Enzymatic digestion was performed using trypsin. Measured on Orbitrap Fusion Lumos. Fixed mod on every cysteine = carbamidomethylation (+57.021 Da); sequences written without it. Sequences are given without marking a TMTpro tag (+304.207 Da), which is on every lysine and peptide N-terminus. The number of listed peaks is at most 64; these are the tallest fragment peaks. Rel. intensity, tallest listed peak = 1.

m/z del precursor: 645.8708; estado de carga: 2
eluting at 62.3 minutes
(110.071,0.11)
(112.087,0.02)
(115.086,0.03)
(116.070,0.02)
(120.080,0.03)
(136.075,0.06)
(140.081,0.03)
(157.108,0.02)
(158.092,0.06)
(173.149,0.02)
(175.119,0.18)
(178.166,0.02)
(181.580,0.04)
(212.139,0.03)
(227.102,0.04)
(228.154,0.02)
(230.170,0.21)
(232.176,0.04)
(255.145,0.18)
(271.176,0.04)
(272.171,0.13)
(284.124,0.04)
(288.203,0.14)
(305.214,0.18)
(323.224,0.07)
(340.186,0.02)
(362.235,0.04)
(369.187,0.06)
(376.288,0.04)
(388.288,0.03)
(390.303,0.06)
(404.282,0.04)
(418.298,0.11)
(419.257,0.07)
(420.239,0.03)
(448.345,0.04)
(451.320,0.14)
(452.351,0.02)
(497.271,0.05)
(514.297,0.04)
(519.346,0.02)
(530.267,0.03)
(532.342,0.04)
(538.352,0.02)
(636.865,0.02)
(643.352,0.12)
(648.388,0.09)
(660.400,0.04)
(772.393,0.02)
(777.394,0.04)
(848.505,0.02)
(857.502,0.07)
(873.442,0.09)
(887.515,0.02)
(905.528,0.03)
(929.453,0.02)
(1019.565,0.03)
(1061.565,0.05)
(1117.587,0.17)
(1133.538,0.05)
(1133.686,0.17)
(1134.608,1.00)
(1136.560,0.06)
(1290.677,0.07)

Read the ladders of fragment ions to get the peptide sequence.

The precursor is at m/z 645.8708, its charge is 2+, and its neutral mass is 1289.727 Da.

Reading from the C-terminal end, the y series starts at water plus a proton (19.018):
y1 175.119: +156.101 = R
y2 272.171: +97.052 = P
y? 530.267: +258.096 = perhaps E + E
y? 643.352: +113.085 = L/I
y? 772.393: +129.041 = E
y? 873.442: +101.049 = T
Subtracting the last y ion from MH+: 417.29 = L/I with the terminal +304.21

Starting from a proton (1.007), the b series reads from the N-terminus:
b1 418.298: +417.291 = L/I with the terminal +304.21
b2 519.346: +101.048 = T
b3 648.388: +129.042 = E
b5 848.505: +200.117 = tentatively L/I + S, or T + V, order unknown
b6 905.528: +57.023 = G
b7 1019.565: +114.037 = N
Remaining mass between the last b ion and MH+ - H2O: 253.16 = tentatively P + R, order unknown

Given the precursor mass, the b ion at 848.505 and the y ion at 530.267 break bonds that are 87.03 apart: S

Match: LTELSGNPR, calculated mass 1289.726 Da. The ladders do not distinguish L from I.

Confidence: 0.99
Matched peaks:
112.087 immonium R-NH3
157.108 y(1)-H2O
158.092 y(1)-NH3
175.119 y(1)
255.145 y(2)-NH3
272.171 y(2)
305.214 whole tag
369.187 y(3)-NH3
390.303 a(1)
418.298 b(1)
519.346 b(2)
530.267 y(5)
636.865 parent-H2O²⁺
643.352 y(6)
648.388 b(3)
772.393 y(7)
848.505 b(5)
873.442 y(8)
887.515 b(6)-H2O
905.528 b(6)
1019.565 b(7)